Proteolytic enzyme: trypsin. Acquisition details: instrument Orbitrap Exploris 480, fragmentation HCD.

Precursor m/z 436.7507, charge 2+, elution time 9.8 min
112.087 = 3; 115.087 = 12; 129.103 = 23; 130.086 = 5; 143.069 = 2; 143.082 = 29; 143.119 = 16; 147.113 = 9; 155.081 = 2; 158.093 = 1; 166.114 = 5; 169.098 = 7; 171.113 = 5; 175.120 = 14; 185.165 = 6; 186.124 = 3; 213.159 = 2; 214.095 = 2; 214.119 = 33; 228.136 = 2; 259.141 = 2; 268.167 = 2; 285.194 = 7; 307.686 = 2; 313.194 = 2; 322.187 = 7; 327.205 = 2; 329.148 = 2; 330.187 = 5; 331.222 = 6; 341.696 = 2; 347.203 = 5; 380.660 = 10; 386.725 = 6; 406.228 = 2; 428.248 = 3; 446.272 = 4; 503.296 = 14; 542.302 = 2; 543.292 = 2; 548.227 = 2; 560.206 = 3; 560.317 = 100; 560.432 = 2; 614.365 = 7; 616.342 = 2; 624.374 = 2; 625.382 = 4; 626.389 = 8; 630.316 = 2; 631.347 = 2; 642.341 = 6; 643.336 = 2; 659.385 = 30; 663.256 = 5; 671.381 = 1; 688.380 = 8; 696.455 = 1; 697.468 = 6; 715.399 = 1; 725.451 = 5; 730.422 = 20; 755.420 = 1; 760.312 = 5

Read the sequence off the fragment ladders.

The precursor at m/z 436.7507 with charge 2+ has a neutral mass of 871.487 Da.

From a start of water plus a proton (19.018), the y ions read from the C-terminal end:
y1 175.120: +156.102 = R
y3 347.203: +172.083 = a gap that could be A + T
y4 446.272: +99.069 = V
y5 503.296: +57.024 = G
y6 560.317: +57.021 = G
y7 659.385: +99.068 = V
y8 730.422: +71.037 = A
Spacing between the final y ion and MH+: 142.07 = tentatively A + A

b series | from N-terminus | start H+ (1.007):
b2 143.082: +142.075 = tentatively A + A
b3 214.119: +71.037 = A

Partial sequence: [gap 142.075]AVGGV[gap 172.083]R.

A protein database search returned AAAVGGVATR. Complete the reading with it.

The gap of 142.075 is AA, calculated 142.074.
The gap of 172.083 is AT, calculated 172.085.
Peptide mass: 871.488 Da (calculated).

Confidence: highly likely, 90%
Annotation: immonium R-17 112.087, a2 115.087, b2 143.082, int. AV-28 143.119, y1-17 158.093, int. AV 171.113, y1 175.120, a3 186.124, b3 214.119, int. AVG 228.136, y2-17 259.141, y3 347.203, y4 446.272, y5 503.296, y6-18 542.302, y6-17 543.292, y6 560.317, y7 659.385, y8 730.422